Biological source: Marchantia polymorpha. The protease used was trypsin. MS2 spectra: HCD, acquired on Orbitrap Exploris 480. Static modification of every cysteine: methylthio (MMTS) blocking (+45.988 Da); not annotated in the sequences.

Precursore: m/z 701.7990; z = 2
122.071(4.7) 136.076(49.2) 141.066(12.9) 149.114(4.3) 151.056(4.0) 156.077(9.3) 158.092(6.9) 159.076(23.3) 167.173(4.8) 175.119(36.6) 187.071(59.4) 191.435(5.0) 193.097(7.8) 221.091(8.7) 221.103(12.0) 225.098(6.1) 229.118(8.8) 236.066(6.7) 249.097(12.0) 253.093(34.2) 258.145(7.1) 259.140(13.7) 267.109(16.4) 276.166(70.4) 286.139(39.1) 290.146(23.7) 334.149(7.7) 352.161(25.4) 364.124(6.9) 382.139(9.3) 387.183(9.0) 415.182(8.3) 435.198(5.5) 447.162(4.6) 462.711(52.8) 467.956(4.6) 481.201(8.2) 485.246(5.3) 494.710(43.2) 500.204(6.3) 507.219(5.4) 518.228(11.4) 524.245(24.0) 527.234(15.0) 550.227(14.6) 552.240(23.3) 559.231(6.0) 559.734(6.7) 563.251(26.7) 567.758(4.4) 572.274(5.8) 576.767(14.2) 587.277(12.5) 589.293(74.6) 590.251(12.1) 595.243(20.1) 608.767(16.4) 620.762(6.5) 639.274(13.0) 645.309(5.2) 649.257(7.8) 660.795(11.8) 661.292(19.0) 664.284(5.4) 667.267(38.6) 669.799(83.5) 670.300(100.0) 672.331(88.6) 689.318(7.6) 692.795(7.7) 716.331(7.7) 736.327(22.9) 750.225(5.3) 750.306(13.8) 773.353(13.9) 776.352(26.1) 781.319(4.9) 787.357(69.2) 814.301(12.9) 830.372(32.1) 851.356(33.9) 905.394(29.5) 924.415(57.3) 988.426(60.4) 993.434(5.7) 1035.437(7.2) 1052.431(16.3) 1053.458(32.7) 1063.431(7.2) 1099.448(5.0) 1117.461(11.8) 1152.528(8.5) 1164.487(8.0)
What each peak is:
precursor-CH4SO²⁺ 13C: 670.300
y6-CH4SO: 672.331
precursor-CH4SO²⁺: 669.799
y5: 589.293
y2: 276.166
y7-CH4SO: 787.357
b2: 187.071
y8-CH4SO: 924.415
y8-CH4SO²⁺: 462.711
y8²⁺: 494.710
b3: 286.139
b6: 667.267
y1: 175.119
y7: 851.356
y9-CH4SO: 1053.458
a5: 524.245
a2: 159.076
b5: 552.240
y6: 736.327
y10²⁺: 608.767
y9-CH4SO²⁺: 527.234
y9-H2O²⁺: 550.227
y10-CH4SO²⁺: 576.767
b7-CH4SO: 750.306
y2-NH3: 259.140
a6: 639.274
b7: 814.301
y9: 1117.461
y10-CH4SO: 1152.528
b4: 415.182
VEHD internal: 481.201
b6-H2O: 649.257
precursor-H2O²⁺: 692.795
b10-CH4SO: 1063.431
a3: 258.145
y1-NH3: 158.092
y9²⁺ 13C: 559.734
y9²⁺: 559.231
y11-H2O²⁺: 664.284
y9-H2O: 1099.448
Sequence: GEVEHDM[Oxidation]PSETR
Confidence in the match: almost certain
Other possibilities: none in contention
Molecular formula: C55H87N17O24S; Precursor mass error: +0.3 ppm; From protein: RCK N-terminal domain-containing protein (MARPO_0055s0072, A0A2R6WVD4); Residues whose order the peaks leave open: G1-E2, P8-E10